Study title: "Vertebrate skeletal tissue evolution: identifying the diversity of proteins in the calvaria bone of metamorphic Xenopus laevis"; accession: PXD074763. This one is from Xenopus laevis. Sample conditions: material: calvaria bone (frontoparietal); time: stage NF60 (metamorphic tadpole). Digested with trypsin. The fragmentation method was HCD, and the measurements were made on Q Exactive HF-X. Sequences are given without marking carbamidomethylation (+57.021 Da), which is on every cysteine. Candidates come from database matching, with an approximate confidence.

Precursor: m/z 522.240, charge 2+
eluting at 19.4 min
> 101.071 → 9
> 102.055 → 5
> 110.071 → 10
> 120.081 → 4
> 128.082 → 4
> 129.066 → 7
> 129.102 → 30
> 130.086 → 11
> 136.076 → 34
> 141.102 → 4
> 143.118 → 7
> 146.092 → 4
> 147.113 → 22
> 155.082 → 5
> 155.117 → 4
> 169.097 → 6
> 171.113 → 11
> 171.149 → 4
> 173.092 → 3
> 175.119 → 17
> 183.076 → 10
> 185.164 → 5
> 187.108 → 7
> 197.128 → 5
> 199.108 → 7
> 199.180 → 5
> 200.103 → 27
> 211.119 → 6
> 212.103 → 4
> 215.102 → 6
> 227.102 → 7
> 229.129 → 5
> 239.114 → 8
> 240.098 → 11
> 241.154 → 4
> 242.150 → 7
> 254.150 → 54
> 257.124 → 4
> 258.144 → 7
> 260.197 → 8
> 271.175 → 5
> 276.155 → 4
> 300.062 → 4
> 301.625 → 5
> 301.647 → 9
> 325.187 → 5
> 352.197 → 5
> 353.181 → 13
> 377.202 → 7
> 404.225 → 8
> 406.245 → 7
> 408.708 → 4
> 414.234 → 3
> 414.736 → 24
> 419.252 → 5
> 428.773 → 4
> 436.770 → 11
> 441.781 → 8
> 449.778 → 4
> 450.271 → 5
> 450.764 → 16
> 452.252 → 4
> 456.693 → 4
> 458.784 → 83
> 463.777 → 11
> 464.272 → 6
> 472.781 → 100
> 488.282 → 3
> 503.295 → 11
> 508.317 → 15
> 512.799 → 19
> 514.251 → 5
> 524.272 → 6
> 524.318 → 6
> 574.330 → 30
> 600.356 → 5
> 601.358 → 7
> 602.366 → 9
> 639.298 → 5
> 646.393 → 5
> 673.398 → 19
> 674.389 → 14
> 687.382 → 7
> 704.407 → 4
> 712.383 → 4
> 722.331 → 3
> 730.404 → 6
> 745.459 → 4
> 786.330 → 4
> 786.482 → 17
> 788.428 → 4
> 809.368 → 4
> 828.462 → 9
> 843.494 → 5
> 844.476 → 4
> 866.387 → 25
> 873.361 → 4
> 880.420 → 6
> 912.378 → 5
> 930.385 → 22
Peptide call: IGSM[Oxidation]DFTEK, probability 0.90
Modifications: oxidation on M4 | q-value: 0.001 | Measured neutral mass: 1042.465 Da | Termini: one end was not made by the enzyme
Matched peaks: 147.113: y1 | 276.155: y2 | 377.202: y3 | 524.272: y4 | 639.298: y5 | 786.330: y6 | 873.361: y7 | 930.385: y8 | 171.113: b2 | 258.144: b3 | 129.102: y1-H2O | 130.086: y1-NH3 | 722.331: y6-CH4SO | 809.368: y7-CH4SO | 866.387: y8-CH4SO | 912.378: y8-H2O | 456.693: y8-H2O++ | 143.118: a2 | 102.055: Imm-E | 120.081: Imm-F